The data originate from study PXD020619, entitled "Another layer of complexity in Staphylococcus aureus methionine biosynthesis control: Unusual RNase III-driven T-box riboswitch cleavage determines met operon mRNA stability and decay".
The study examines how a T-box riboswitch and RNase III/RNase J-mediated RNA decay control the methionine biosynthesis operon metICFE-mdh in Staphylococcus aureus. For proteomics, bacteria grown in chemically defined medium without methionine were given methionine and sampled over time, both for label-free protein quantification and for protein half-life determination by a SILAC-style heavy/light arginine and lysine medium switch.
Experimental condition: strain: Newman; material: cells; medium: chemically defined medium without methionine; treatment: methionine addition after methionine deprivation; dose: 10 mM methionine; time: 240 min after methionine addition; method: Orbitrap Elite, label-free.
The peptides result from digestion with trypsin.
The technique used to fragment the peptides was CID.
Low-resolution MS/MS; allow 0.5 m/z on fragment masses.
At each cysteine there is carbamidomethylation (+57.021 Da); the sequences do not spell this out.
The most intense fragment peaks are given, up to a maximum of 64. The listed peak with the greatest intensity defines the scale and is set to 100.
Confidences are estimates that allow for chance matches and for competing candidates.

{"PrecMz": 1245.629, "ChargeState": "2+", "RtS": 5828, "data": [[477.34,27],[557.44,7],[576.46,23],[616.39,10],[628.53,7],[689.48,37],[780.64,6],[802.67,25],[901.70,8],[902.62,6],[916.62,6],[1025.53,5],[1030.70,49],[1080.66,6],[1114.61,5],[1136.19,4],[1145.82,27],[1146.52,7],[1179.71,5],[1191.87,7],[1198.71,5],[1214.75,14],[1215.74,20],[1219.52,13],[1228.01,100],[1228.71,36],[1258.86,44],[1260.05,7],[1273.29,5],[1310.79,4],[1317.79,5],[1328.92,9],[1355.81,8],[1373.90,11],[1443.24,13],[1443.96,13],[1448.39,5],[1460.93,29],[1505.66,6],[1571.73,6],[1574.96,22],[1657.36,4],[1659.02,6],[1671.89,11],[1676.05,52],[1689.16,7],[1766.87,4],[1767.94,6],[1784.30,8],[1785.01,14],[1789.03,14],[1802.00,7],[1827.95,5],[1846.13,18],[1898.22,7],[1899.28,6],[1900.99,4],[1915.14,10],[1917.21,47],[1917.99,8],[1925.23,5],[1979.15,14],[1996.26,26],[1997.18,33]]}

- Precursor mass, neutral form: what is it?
  A neutral mass of 2489.243 Da follows from (m/z − 1.00728) × 2.

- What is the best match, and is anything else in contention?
  QAMKDAGLTNSDIDEVILVGGSTR (99%)

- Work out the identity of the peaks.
  1676.05 (y16), 1030.70 (y10 or b10), 1917.21 (y19), 1258.86 (y12), 689.48 (y7), 1997.18 (b19-H2O M+1), 1460.93 (y14), 477.34 (y5), 1145.82 (y11), 1996.26 (b19-H2O), 802.67 (y8), 576.46 (y6), 1574.96 (y15), 1215.74 (b12-NH3), 1846.13 (y18), 1785.01 (b17-NH3), 1214.75 (b12-H2O), 1789.03 (y17), 1671.89 (b16-NH3), 1373.90 (y13), 1915.14 (b18), 1328.92 (b13-NH3), 1355.81 (y13-H2O), 901.70 (y9), 628.53 (b6-NH3), 1260.05 (y12 M+1), 1898.22 (b18-NH3), 1802.00 (b17), 1146.52 (y22++), 557.44 (b5-NH3), 1080.66 (y21++), 1571.73 (b15-H2O), 916.62 (b9), 1659.02 (y16-NH3), 1317.79 (a13)

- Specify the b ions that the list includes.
  b9, b17 and b18.

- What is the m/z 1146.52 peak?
  The peak at m/z 1146.52 comes from y22++, that is, the last 22 residues (MKDAGLTNSDIDEVILVGGSTR), charge 2+.